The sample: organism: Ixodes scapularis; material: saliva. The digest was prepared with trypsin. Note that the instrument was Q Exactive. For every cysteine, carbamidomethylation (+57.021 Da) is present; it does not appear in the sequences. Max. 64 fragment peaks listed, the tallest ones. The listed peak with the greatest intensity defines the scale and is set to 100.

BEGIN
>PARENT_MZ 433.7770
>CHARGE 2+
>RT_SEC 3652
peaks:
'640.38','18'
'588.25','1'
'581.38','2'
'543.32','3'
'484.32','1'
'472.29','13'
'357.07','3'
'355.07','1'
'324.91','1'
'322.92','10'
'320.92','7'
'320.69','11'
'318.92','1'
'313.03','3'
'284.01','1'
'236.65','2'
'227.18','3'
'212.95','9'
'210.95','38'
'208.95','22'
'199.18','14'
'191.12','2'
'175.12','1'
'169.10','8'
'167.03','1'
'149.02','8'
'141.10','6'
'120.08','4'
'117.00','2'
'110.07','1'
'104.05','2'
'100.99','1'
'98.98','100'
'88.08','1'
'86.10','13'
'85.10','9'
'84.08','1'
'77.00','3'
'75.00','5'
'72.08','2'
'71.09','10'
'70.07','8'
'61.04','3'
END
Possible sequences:
* LIPAPSLR | probable
Modified residues: none
Elemental formula: C40H71N11O10
Mass error: +1.0 ppm
Intensity explained: 24%
Species: Oryctolagus cuniculus
Order taken from the database: P5-L7
Peaks accounted for: 640.38 [y6], 199.18 [a2], 472.29 [y4], 86.10 [imm. L/I], 320.69 [y6++], 70.07 [imm. P], 543.32 [y5], 227.18 [b2], 236.65 [y4++], 175.12 [y1]